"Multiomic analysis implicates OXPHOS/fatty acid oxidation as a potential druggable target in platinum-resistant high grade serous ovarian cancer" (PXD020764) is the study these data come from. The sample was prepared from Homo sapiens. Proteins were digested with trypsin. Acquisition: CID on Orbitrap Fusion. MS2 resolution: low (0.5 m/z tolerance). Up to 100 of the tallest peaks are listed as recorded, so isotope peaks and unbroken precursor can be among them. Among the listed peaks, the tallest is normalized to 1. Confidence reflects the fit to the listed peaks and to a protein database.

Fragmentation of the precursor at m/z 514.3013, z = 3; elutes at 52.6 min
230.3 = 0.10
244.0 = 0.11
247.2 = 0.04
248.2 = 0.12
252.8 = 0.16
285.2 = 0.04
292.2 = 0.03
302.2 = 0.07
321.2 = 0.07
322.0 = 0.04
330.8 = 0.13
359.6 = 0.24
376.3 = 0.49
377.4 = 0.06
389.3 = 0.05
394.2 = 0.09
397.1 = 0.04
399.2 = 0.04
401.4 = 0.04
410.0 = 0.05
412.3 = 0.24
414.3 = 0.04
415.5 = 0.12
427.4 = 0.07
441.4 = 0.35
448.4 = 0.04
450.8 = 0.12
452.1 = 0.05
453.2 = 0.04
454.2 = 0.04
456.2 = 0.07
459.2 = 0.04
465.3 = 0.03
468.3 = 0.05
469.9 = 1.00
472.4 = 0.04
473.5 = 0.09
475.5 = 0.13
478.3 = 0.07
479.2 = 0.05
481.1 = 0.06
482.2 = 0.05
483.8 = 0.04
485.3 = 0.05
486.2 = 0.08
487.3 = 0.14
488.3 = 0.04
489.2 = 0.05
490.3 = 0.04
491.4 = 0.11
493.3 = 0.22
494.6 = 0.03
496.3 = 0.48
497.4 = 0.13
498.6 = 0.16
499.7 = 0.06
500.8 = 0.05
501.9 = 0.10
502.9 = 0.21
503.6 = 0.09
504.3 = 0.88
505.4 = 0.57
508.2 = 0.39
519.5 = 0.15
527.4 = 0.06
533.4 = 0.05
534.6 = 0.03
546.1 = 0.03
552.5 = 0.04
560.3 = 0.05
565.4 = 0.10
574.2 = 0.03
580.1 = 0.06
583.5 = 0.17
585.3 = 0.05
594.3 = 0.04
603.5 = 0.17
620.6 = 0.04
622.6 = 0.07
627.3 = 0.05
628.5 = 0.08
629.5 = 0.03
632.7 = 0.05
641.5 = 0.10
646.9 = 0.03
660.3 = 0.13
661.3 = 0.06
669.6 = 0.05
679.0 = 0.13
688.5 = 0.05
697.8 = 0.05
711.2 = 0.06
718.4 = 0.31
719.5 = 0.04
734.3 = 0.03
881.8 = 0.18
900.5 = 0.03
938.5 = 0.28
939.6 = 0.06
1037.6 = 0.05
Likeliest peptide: (tmt)-GFGGK(ac)YGVQK(tmt)
Estimated probability: 99%
PTMs: a TMT 6/10/11-plex tag on the N-terminus, acetylation on K5 and a TMT 6/10/11-plex tag on K10 | Theoretical neutral mass: 1539.8815 Da | Mass error: +0.4 ppm | Matched intensity: 48% | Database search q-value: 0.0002 | From protein: Src substrate cortactin (CTTN, Q14247) | Location: 305-314 | Protein's organism: Homo sapiens | Precursor neutral mass: 1539.882 Da | Residues whose order the peaks leave open: G1-G3, G4-K5
Peak annotations: 252.8 y2 2+; 330.8 y4 2+; 359.6 b5 2+; 376.3 y1; 377.4 y1 13C; 412.3 y5 2+; 441.4 b6 2+; 469.9 b7 2+; 487.3 y2-NH3; 488.3 y2-NH3 13C; 491.4 b3; 504.3 y2; 508.2 prec-H2O 3+; 519.5 b8 2+; 583.5 b9 2+; 603.5 y3; 660.3 y4; 661.3 y4 13C; 718.4 b5; 719.5 b5 13C; 938.5 b7; 939.6 b7 13C; 1037.6 b8